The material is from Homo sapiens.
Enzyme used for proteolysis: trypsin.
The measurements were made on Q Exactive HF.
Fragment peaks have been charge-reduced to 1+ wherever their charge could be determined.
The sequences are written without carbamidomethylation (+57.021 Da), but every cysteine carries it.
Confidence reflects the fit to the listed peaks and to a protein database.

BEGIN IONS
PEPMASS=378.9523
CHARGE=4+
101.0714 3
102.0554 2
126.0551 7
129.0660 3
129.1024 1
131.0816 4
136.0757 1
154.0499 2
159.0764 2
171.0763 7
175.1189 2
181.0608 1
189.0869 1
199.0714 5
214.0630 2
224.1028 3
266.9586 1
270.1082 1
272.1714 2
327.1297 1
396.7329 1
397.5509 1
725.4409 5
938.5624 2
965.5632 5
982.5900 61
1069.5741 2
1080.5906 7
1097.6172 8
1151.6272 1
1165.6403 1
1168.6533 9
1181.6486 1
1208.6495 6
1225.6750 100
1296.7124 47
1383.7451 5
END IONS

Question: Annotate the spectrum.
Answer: 175.1189 (y1 +R); 272.1714 (y2 +P); 725.4409 (y6); 982.5900 (y8 +TR); 1097.6172 (y9 +D); 1168.6533 (y10 +A); 1225.6750 (y11 +G); 1296.7124 (y12 +A); 1383.7451 (y13 +S); 965.5632 (y8-NH3); 1080.5906 (y9-NH3); 1151.6272 (y10-NH3); 1208.6495 (y11-NH3); 199.0714 (b2-H2O); 270.1082 (b3-H2O); 327.1297 (b4-H2O); 102.0554 (a1); 189.0869 (a2); 101.0714 (int(AG-CO)); 129.0660 (int(AG)); 131.0816 (int(SA-CO)); 159.0764 (int(SA))

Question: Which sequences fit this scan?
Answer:
1. ESAGADTRPTVRPR (confidence 99%)